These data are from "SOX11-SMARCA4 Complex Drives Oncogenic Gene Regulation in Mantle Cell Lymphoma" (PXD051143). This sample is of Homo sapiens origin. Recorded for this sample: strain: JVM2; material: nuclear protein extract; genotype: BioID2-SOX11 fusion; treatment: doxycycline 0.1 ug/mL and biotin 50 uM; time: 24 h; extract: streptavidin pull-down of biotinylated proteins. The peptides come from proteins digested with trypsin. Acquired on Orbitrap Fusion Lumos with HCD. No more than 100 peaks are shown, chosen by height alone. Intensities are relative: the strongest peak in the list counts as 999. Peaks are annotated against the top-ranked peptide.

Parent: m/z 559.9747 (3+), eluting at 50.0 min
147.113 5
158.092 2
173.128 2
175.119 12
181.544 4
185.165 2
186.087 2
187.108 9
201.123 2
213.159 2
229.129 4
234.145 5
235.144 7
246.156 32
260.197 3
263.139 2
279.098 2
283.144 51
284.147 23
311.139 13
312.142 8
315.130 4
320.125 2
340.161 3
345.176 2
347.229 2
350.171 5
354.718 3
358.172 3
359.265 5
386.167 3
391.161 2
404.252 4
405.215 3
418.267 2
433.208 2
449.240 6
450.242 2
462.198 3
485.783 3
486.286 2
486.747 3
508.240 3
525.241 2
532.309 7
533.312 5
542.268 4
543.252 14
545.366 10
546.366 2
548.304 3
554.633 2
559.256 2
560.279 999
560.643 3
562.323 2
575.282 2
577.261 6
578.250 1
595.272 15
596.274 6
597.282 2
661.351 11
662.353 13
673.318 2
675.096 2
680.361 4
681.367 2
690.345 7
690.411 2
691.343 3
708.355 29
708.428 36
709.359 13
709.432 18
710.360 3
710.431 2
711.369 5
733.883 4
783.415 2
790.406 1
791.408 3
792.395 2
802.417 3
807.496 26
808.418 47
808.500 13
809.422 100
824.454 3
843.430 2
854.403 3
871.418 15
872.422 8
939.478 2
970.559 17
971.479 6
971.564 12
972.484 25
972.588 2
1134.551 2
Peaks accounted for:
mz,ion
147.113,y1
260.197,y2
359.265,y3
545.366,y4
708.428,y5
354.718,y5²⁺
807.496,y6
404.252,y6²⁺
970.559,y7
485.783,y7²⁺
345.176,b3
508.240,b4
595.272,b5
708.355,b6
871.418,b7
577.261,b5-H2O
578.250,b5-NH3
690.345,b6-H2O
680.361,a6
843.430,a7
449.240,int(VYK[Carboxymethyl])
548.304,int(VYK[Carboxymethyl]V)
562.323,int(YK[Carboxymethyl]VL)
450.242,int(VYK[Carboxymethyl]) isotope
486.286,y7²⁺ isotope
546.366,y4 isotope
596.274,b5 isotope
597.282,b5 2nd isotope
681.367,a6 isotope
691.343,b6-H2O isotope
709.359,b6 isotope
709.432,y5 isotope
710.360,b6 2nd isotope
710.431,y5 2nd isotope
808.500,y6 isotope
872.422,b7 isotope
971.564,y7 isotope
Proposed peptide: KESYSIYVYK[Carboxymethyl]VLK (confidence 75%) or something else (confidence 25%)
Measured neutral mass: 1676.902 Da